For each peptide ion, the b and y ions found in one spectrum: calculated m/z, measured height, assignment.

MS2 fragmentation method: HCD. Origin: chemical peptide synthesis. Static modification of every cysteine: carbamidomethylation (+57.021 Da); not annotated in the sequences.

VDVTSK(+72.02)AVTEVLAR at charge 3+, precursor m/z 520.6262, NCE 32
mz=1246.700 int=1 <y11+>
mz=1201.631 int=2 <b11+>
mz=1145.652 int=1 <y10+>
mz=1102.563 int=1 <b10+>
mz=1058.620 int=1 <y9+>
mz=973.520 int=1 <b9+>
mz=872.472 int=8 <b8+>
mz=858.504 int=24 <y8+>
mz=787.467 int=28 <y7+>
mz=773.404 int=14 <b7+>
mz=730.901 int=2 <y13++>
mz=702.367 int=15 <b6+>
mz=688.399 int=100 <y6+>
mz=601.319 int=5 <b11++>
mz=587.351 int=54 <y5+>
mz=573.330 int=1 <y10++>
mz=551.785 int=2 <b10++>
mz=529.814 int=3 <y9++>
mz=502.251 int=8 <b5+>
mz=487.264 int=1 <b9++>
mz=458.309 int=62 <y4+>
mz=436.740 int=1 <b8++>
mz=415.219 int=17 <b4+>
mz=394.237 int=4 <y7++>
mz=387.206 int=7 <b7++>
mz=359.240 int=33 <y3+>
mz=351.687 int=6 <b6++>
mz=344.703 int=3 <y6++>
mz=314.171 int=13 <b3+>
mz=246.156 int=19 <y2+>
mz=229.658 int=1 <y4++>
mz=215.103 int=39 <b2+>
mz=175.119 int=32 <y1+>

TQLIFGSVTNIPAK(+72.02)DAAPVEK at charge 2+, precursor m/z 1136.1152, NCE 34
mz=1097.584 int=24 <y10+>
mz=543.314 int=12 <y5+>
mz=472.277 int=61 <y4+>
mz=343.198 int=65 <b3+>
mz=276.155 int=36 <y2+>
mz=230.114 int=100 <b2+>
mz=147.113 int=37 <y1+>

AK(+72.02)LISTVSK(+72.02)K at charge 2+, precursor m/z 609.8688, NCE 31
mz=1147.693 int=1 <y9+>
mz=947.577 int=51 <y8+>
mz=834.493 int=36 <y7+>
mz=721.409 int=46 <y6+>
mz=634.377 int=10 <y5+>
mz=585.361 int=1 <b5+>
mz=574.350 int=3 <y9++>
mz=533.329 int=7 <y4+>
mz=498.329 int=3 <b4+>
mz=434.261 int=23 <y3+>
mz=417.750 int=1 <y7++>
mz=385.245 int=39 <b3+>
mz=347.229 int=8 <y2+>
mz=317.692 int=1 <y5++>
mz=272.160 int=100 <b2+>
mz=147.113 int=7 <y1+>

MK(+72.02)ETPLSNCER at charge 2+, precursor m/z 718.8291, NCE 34
mz=562.254 int=9 <b4+>
mz=461.206 int=44 <b3+>
mz=332.164 int=79 <b2+>
mz=304.162 int=9 <y2+>
mz=175.119 int=100 <y1+>

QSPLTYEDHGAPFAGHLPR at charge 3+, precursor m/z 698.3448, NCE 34
mz=1274.639 int=12 <y12+>
mz=1159.612 int=16 <y11+>
mz=1022.553 int=29 <y10+>
mz=965.532 int=21 <y9+>
mz=939.468 int=43 <y17++>
mz=894.494 int=100 <y8+>
mz=890.942 int=11 <y16++>
mz=834.400 int=47 <y15++>
mz=797.442 int=9 <y7+>
mz=783.876 int=16 <y14++>
mz=650.373 int=17 <y6+>
mz=580.310 int=27 <y11++>
mz=579.336 int=17 <y5+>
mz=447.751 int=16 <y8++>
mz=385.256 int=8 <y3+>
mz=272.172 int=29 <y2+>
mz=216.098 int=24 <b2+>
mz=175.119 int=46 <y1+>

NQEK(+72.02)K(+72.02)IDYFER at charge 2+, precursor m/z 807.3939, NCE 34
mz=1371.679 int=66 <y9+>
mz=1242.636 int=69 <y8+>
mz=1042.520 int=100 <y7+>
mz=842.404 int=94 <y6+>
mz=729.320 int=93 <y5+>
mz=720.338 int=4 <b10++>
mz=621.822 int=6 <y8++>
mz=614.293 int=83 <y4+>
mz=572.267 int=13 <b4+>
mz=451.230 int=22 <y3+>
mz=372.151 int=37 <b3+>
mz=304.162 int=19 <y2+>
mz=243.109 int=57 <b2+>
mz=175.119 int=62 <y1+>

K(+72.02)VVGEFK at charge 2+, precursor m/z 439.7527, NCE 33
mz=732.393 int=18 <b6+>
mz=678.382 int=32 <y6+>
mz=585.324 int=3 <b5+>
mz=579.314 int=100 <y5+>
mz=480.245 int=48 <y4+>
mz=456.282 int=4 <b4+>
mz=423.224 int=5 <y3+>
mz=399.260 int=6 <b3+>
mz=300.192 int=27 <b2+>
mz=294.181 int=94 <y2+>
mz=147.113 int=53 <y1+>